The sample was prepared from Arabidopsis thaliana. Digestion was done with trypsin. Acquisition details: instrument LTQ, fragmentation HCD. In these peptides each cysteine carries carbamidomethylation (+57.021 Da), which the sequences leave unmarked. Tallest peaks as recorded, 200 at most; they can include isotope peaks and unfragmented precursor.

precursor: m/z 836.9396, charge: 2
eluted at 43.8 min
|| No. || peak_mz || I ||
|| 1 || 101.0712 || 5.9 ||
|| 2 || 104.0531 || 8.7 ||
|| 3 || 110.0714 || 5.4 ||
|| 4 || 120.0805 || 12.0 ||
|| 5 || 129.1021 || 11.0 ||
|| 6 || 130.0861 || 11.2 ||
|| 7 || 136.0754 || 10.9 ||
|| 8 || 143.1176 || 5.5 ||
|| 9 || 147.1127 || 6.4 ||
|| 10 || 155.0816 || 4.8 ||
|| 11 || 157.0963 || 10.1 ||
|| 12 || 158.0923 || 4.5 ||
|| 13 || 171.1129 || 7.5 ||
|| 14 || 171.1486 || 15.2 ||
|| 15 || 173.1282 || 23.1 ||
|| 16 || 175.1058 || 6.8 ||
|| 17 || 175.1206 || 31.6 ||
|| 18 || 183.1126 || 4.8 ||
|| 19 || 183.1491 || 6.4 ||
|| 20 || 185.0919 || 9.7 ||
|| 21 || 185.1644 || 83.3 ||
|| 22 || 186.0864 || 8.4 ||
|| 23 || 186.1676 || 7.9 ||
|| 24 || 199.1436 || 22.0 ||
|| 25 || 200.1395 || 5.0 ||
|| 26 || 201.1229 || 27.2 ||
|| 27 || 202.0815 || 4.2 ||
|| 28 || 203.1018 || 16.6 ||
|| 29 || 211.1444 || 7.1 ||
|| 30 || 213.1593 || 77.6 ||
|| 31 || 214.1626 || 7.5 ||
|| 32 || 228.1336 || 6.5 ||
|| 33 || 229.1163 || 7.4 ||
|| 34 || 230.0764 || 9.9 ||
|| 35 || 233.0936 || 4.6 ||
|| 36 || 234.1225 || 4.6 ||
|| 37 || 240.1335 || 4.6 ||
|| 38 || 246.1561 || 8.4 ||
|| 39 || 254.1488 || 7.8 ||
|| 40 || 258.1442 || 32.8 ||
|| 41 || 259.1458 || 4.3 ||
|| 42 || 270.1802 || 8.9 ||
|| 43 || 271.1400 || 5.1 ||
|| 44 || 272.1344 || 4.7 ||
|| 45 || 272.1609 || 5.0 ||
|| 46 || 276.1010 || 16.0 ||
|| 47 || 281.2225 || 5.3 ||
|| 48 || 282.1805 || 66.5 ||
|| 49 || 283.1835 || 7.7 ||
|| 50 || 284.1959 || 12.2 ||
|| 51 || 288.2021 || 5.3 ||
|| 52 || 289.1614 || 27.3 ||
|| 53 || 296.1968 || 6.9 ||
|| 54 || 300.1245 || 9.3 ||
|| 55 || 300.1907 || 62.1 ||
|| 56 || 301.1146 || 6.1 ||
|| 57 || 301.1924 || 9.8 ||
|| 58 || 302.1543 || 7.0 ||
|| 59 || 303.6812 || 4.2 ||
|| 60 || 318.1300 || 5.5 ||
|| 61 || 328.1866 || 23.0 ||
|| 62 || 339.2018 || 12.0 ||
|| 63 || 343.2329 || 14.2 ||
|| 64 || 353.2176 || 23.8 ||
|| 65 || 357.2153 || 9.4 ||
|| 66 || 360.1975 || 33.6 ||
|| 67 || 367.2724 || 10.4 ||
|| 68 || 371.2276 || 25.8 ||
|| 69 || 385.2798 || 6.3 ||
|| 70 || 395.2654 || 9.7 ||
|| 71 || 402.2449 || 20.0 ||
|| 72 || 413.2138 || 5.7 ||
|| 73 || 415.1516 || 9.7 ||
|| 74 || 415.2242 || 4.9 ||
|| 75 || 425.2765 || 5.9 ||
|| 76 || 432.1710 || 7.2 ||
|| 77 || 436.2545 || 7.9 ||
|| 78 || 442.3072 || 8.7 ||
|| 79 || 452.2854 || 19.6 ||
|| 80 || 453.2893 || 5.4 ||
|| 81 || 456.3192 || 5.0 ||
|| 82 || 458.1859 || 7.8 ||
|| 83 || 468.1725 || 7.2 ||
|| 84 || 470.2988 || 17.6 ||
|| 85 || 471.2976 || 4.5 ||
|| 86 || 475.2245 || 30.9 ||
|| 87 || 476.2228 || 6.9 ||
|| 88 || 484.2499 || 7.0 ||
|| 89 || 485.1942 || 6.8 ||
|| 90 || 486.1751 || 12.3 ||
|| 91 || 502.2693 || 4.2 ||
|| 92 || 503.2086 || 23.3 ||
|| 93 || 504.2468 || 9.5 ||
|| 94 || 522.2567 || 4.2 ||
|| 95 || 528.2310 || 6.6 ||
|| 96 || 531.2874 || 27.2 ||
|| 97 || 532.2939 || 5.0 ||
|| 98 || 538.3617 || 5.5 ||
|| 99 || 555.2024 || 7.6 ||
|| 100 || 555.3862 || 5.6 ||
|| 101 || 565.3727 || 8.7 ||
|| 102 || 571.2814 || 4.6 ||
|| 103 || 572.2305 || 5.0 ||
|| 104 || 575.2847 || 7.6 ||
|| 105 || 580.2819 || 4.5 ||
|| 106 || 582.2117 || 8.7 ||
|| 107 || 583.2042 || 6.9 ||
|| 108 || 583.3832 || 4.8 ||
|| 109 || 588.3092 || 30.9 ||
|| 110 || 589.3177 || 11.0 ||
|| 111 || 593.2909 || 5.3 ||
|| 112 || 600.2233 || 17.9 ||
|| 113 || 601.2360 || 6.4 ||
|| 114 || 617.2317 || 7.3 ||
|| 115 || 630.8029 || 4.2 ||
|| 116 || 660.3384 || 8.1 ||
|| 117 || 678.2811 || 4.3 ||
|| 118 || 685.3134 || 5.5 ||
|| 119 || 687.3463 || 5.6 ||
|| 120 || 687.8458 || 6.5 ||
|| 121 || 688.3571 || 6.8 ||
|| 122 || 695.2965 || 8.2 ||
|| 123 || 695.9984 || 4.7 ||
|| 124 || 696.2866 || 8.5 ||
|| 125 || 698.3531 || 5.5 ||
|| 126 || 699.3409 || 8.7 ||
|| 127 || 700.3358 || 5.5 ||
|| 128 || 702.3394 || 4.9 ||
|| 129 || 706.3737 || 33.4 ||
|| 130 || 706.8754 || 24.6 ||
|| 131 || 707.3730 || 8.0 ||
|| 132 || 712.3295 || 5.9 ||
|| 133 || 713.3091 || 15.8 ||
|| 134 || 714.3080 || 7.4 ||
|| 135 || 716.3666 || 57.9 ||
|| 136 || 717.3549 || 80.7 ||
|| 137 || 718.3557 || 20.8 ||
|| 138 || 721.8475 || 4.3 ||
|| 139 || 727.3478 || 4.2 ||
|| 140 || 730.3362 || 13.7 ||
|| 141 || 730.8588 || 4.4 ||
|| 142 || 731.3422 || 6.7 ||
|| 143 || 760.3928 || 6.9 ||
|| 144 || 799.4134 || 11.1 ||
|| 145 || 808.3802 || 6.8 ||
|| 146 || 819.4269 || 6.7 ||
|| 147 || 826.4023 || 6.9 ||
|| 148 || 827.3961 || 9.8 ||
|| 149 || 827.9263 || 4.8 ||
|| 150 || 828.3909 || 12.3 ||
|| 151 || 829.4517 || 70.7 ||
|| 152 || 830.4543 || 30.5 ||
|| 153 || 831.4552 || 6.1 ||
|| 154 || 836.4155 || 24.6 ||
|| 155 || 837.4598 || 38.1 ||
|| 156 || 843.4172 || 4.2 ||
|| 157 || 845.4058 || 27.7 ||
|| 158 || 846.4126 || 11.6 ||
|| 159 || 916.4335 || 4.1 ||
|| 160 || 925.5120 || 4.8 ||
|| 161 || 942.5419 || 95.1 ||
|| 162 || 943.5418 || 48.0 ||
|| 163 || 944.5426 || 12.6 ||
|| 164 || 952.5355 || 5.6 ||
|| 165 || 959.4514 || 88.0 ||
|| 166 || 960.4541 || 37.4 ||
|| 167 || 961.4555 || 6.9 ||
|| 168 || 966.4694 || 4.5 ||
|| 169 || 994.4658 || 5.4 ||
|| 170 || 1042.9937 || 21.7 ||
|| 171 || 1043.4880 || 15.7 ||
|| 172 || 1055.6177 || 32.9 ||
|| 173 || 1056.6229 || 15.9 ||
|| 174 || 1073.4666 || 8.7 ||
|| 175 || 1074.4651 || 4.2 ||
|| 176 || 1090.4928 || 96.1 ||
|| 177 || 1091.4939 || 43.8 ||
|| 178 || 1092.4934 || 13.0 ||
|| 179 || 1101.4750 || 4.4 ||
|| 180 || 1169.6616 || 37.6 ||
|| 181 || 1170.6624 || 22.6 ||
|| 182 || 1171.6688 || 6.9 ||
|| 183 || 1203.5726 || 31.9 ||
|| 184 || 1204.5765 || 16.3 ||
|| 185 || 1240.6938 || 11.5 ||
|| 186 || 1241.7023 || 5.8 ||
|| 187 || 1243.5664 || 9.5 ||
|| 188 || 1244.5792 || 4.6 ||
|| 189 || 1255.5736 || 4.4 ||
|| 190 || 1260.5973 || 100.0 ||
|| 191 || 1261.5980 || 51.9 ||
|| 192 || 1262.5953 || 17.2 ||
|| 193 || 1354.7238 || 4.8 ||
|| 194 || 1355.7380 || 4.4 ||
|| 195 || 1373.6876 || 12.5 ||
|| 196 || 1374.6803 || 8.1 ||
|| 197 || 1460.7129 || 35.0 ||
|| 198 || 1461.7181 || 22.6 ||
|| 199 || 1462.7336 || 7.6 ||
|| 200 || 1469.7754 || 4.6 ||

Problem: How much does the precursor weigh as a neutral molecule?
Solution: Multiplying (m/z − 1.00728) by 2 gives a neutral mass of 1671.865 Da.

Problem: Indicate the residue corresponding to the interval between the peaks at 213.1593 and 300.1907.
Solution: Gap 87.0314: serine (S), residue mass 87.0320.

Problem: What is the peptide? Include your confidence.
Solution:
* VLSLGLMNQGEELNR: confident, 99%

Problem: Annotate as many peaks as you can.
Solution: 101.0712 = Imm-Q, 104.0531 = Imm-M, 143.1176 = int LG-CO, 158.0923 = y1-NH3, 171.1129 = int LG, 173.1282 = int LS-CO, 175.1206 = y1, 183.1126 = int LS-H2O, 185.1644 = a2, 186.0864 = int QG, 186.1676 = a2 isotope, 200.1395 = int LN-CO, 201.1229 = int LS, 213.1593 = b2, 214.1626 = b2 isotope, 228.1336 = int LN, 240.1335 = int SLG-H2O, 258.1442 = int SLG, 259.1458 = int SLG isotope, 272.1344 = y2-NH3, 282.1805 = b3-H2O, 283.1835 = b3-H2O isotope, 284.1959 = int LGL, 289.1614 = y2, 300.1907 = b3, 301.1924 = b3 isotope, 302.1543 = int GLM, 371.2276 = int LSLG, 395.2654 = b4-H2O, 402.2449 = y3, 452.2854 = b5-H2O, 453.2893 = b5-H2O isotope, 470.2988 = b5, 471.2976 = b5 isotope, 531.2874 = y4, 532.2939 = y4 isotope, 555.3862 = a6, 565.3727 = b6-H2O, 583.3832 = b6, 593.2909 = y10-H2O²⁺, 630.8029 = y11²⁺, 687.3463 = y12²⁺, 687.8458 = y12²⁺ isotope, 699.3409 = y6-H2O, 717.3549 = y6, 718.3557 = y6 isotope, 730.8588 = y13²⁺, 827.3961 = y7-H2O, 827.9263 = p-H2O²⁺, 828.3909 = y7-NH3, 845.4058 = y7, 846.4126 = y7 isotope, 959.4514 = y8, 960.4541 = y8 isotope, 961.4555 = y8 2nd isotope, 1073.4666 = y9-NH3, 1074.4651 = y9-NH3 isotope, 1090.4928 = y9, 1091.4939 = y9 isotope, 1092.4934 = y9 2nd isotope, 1203.5726 = y10, 1204.5765 = y10 isotope, 1243.5664 = y11-NH3, 1244.5792 = y11-NH3 isotope, 1260.5973 = y11, 1261.5980 = y11 isotope, 1262.5953 = y11 2nd isotope, 1373.6876 = y12, 1374.6803 = y12 isotope, 1460.7129 = y13, 1461.7181 = y13 isotope, 1462.7336 = y13 2nd isotope

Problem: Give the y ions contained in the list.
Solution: y1, y2, y3, y4, y6, y7, y8, y9, y10, y11, y12 and y13.

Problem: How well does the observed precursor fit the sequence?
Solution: The m/z should be 836.9380 in theory, so the error is +1.9 ppm.

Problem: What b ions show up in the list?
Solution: b2, b3, b5 and b6.

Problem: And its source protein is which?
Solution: Very-long-chain aldehyde decarbonylase CER1 (CER1, F4HVY0), residues 399 to 413 (other genes whose proteins hold it: 4).